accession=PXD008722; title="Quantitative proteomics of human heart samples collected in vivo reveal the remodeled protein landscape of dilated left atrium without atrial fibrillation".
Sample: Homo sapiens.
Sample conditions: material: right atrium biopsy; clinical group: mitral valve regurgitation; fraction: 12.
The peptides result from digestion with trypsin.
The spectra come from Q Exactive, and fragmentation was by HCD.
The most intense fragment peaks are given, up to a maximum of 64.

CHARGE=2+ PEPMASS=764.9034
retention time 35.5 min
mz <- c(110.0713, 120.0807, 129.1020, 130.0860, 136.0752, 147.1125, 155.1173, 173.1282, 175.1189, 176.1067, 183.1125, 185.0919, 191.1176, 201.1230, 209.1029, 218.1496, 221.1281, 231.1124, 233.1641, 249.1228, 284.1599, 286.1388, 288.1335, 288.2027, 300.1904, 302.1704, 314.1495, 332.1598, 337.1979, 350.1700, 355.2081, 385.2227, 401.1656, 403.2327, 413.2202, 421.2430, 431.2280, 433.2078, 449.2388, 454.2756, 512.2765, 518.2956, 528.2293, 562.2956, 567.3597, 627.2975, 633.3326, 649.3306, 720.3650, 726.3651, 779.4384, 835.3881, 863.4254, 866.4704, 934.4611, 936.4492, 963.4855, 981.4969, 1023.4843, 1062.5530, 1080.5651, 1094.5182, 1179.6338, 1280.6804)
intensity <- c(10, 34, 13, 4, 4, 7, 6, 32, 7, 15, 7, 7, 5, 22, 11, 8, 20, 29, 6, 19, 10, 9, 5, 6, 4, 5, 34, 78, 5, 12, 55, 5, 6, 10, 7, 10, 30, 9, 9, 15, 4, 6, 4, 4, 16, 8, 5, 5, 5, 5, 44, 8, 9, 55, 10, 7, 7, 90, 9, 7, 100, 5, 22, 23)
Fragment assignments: 147.1125 -> y1 | 218.1496 -> y2 | 355.2081 -> y3 | 454.2756 -> y4 | 567.3597 -> y5 | 779.4384 -> y7 | 866.4704 -> y8 | 981.4969 -> y9 | 1080.5651 -> y10 | 1179.6338 -> y11 | 1280.6804 -> y12 | 249.1228 -> b2 | 350.1700 -> b3 | 449.2388 -> b4 | 129.1020 -> y1-H2O | 130.0860 -> y1-NH3 | 201.1230 -> y2-NH3 | 337.1979 -> y3-H2O | 963.4855 -> y9-H2O | 1062.5530 -> y10-H2O | 231.1124 -> b2-H2O | 332.1598 -> b3-H2O | 431.2280 -> b4-H2O | 221.1281 -> a2 | 421.2430 -> a4 | 185.0919 -> int. SP | 209.1029 -> int. HA | 284.1599 -> int. TTV-H2O | 300.1904 -> int. TVV | 302.1704 -> int. TTV | 562.2956 -> int. PDLVH | 633.3326 -> int. PDLVHA | 110.0713 -> imm. H | 120.0807 -> imm. F
Best match: FTTVVDSPDLVHAK
Chance of being right: 0.99
Other contenders: none
Modifications: none; Intensity explained: 75%; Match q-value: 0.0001; Organism: Homo sapiens; Neutral mass: 1527.792 Da